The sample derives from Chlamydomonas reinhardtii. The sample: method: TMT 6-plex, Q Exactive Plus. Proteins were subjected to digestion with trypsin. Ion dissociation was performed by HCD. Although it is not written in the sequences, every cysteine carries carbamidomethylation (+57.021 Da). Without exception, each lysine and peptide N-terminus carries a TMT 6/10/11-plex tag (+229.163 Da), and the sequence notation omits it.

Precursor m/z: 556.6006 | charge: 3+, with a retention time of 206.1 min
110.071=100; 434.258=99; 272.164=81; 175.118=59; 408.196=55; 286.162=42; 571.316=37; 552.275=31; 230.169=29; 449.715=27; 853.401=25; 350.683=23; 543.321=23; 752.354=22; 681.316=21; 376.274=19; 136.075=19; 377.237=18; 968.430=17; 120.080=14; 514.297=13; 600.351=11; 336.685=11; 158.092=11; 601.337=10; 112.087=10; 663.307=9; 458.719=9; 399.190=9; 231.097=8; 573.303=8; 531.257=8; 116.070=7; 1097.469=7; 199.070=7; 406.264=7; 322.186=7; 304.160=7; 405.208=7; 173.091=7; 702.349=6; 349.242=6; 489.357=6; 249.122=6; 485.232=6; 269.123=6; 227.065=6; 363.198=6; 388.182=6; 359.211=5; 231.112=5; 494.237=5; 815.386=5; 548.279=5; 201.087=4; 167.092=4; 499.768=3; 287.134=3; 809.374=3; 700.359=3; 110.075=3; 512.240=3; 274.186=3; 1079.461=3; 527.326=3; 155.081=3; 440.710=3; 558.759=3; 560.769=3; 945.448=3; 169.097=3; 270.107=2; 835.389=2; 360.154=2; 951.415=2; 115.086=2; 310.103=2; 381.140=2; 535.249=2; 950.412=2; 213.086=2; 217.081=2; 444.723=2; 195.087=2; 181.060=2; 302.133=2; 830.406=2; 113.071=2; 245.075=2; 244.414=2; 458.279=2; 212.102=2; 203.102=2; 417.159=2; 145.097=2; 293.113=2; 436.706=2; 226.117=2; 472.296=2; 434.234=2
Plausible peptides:
1. FGHEDTAEFTER - 99%
Formula: C70[13C]4H107N18[15N]O25 | Calculated mass: 1666.7790 Da | Backbone bonds with an ion: 11 of 11 | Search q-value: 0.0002 | Protein: Activator of Hsp90 ATPase AHSA1-like N-terminal domain-containing protein (CHLRE_03g199300v5, A0A2K3DZH5) | Organism: Chlamydomonas reinhardtii | Measured neutral mass: 1666.780 Da | Order taken from the database: none
Fragment matches: [(175.118, "y1"), (304.160, "y2"), (405.208, "y3"), (552.275, "y4"), (681.316, "y5"), (752.354, "y6"), (853.401, "y7"), (968.430, "y8"), (1097.469, "y9"), (377.237, "b1"), (434.258, "b2"), (571.316, "b3"), (286.162, "b3(2+)"), (700.359, "b4"), (350.683, "b4(2+)"), (815.386, "b5"), (408.196, "b5(2+)"), (458.719, "b6(2+)"), (494.237, "b7(2+)"), (558.759, "b8(2+)"), (158.092, "y1-NH3"), (287.134, "y2-NH3"), (388.182, "y3-NH3"), (535.249, "y4-NH3"), (663.307, "y5-H2O"), (835.389, "y7-H2O"), (950.412, "y8-H2O"), (1079.461, "y9-H2O"), (399.190, "b5-H2O(2+)"), (449.715, "b6-H2O(2+)"), (485.232, "b7-H2O(2+)"), (349.242, "a1"), (406.264, "a2"), (543.321, "a3"), (145.097, "int. TA-CO"), (155.081, "int. TA-H2O"), (167.092, "int. GH-CO"), (173.091, "int. TA"), (195.087, "int. GH"), (199.070, "int. DT-H2O"), (201.087, "int. AE"), (203.102, "int. TE-CO"), (213.086, "int. TE-H2O"), (217.081, "int. DT"), (227.065, "int. ED-H2O"), (231.097, "int. TE"), (231.112, "int. FT-H2O"), (245.075, "int. ED"), (249.122, "int. FT"), (302.133, "int. TAE"), (417.159, "int. EDTA"), (110.071, "imm(H)"), (112.087, "imm(R-NH3)"), (120.080, "imm(F)"), (230.169, "intact tag"), (951.415, "y8-H2O+i")]